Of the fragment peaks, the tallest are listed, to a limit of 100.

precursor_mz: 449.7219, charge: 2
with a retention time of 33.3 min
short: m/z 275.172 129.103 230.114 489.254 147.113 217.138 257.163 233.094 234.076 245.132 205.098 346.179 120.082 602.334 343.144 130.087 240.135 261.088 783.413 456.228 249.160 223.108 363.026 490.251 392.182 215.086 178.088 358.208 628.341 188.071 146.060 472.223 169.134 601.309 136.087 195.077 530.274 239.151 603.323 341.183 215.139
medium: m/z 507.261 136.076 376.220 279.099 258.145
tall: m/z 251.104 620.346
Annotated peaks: 147.11 y1+ +K; 275.17 y2+ +Q; 376.22 y3+ +T; 507.26 y4+ +M; 620.35 y5+ +I; 783.41 y6+ +Y; 279.10 b2+ +N(deam)Y; 392.18 b3+ +I; 129.10 y1-H2O+; 130.09 y1-NH3+; 257.16 y2-H2O+; 258.15 y2-NH3+; 358.21 y3-H2O+; 489.25 y4-H2O+; 245.13 y4-H2O++; 602.33 y5-H2O+; 603.32 y5-NH3+; 261.09 b2-H2O+; 251.10 a2+; 215.09 int. MT-H2O; 230.11 int. TQ; 233.09 int. MT; 346.18 int. IMT; 136.08 Imm-Y
Call: N(deam)YIMTQK [almost certain, 99%]
Share of listed intensity explained: 87%
Backbone bonds with an ion: 6 of 6
Protein match: 3-keto-steroid reductase/17-beta-hydroxysteroid dehydrogenase 7 (HSD17B7, P56937)
Position in protein: 295-301
Species: Homo sapiens
Order not shown by the fragments: none

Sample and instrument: The sample material stems from Homo sapiens. Digestion enzyme: trypsin. Fragmentation = HCD.